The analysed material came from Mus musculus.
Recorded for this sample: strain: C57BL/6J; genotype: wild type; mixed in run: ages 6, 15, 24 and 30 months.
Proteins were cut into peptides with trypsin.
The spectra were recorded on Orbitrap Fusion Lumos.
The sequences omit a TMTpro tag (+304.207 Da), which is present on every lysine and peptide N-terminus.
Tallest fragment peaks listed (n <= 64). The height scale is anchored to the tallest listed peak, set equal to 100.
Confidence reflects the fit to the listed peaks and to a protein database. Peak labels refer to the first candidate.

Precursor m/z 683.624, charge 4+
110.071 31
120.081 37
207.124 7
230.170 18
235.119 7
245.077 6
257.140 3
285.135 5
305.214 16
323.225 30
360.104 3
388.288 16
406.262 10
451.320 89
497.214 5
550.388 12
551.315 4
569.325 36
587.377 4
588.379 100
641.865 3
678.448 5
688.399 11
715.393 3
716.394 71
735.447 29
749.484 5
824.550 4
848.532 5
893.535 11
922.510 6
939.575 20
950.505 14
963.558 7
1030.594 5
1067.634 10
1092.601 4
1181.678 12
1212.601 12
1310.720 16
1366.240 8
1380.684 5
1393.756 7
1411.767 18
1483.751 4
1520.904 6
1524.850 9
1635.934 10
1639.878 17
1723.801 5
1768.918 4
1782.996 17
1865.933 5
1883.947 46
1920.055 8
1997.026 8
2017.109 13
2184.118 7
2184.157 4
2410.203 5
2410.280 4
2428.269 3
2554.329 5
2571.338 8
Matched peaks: 451.32 = y1 | 588.38 = y2 | 735.45 = y3 | 848.53 = y4 | 963.56 = y5 | 1092.60 = y6 | 824.55 = b2 | 939.58 = b3 | 1067.63 = b4 | 1181.68 = b5 | 1310.72 = b6 | 1411.77 = b7 | 1524.85 = b8 | 1639.88 = b9 | 1768.92 = b10 | 1883.95 = b11 | 1997.03 = b12 | 1393.76 = b7-H2O | 1865.93 = b11-H2O | 1366.24 = precursor++ | 245.08 = int(DE) | 257.14 = int(FH-CO) | 285.14 = int(FH) | 360.10 = int(DED) | 110.07 = immonium H | 120.08 = immonium F | 305.21 = whole tag
Sequence: SKDQNETLDEDLFHK
Probability: 0.99
Mods: only the fixed ones | Intensity explained: 57% | Protein match: Fermitin family homolog 1 (Fermt1, P59113) | Precursor neutral mass: 2730.467 Da | Order not fixed by the main ion series: S1-K2